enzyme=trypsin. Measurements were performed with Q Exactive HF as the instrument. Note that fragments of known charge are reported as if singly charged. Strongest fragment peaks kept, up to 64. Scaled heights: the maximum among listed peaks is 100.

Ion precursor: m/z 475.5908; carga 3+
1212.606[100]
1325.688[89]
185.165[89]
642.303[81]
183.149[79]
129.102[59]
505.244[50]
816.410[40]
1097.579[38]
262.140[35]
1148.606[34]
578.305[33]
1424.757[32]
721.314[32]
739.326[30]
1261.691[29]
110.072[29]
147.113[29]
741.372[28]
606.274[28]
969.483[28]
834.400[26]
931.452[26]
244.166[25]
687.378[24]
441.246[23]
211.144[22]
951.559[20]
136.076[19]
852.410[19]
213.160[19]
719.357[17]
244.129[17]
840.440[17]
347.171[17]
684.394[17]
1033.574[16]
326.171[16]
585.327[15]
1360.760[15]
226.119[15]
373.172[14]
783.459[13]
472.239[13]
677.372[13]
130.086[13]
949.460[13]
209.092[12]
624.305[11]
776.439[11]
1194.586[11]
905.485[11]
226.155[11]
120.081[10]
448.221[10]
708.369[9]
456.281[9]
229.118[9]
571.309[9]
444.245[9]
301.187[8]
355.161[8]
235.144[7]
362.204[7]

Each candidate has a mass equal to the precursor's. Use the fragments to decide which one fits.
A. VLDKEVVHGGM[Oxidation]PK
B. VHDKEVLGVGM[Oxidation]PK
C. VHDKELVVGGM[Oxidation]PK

Candidate A: VLDKEVVHGGM[Oxidation]PK. For the b and y ions, the match counts are 16 for A, 5 for B and 5 for C.

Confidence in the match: 0.99
Annotation: H immonium at 110.07, y1-H2O+ at 129.10, y1-NH3+ at 130.09, y1+ at 147.11, a2+ at 185.17, b2+ at 213.16, y2-H2O+ at 226.16, internal-LD at 229.12, internal-DK at 244.13, y2+ at 244.17, internal-DKE-H2O at 355.16, internal-DKE at 373.17, y5-CH4SO+ at 441.25, y4+ at 448.22, b4+ at 456.28, internal-DKEV at 472.24, y5+ at 505.24, y6-CH4SO+ at 578.31, b5+ at 585.33, y6+ at 642.30, y7-CH4SO+ at 677.37, b6+ at 684.39, y7+ at 741.37, y8-CH4SO+ at 776.44, b7+ at 783.46, y8+ at 840.44, y9-CH4SO+ at 905.49, y9+ at 969.48, y10-CH4SO+ at 1033.57, y10+ at 1097.58, y11-CH4SO+ at 1148.61, y11-H2O+ at 1194.59, y11+ at 1212.61, y12-CH4SO+ at 1261.69, y12+ at 1325.69, prec+ at 1424.76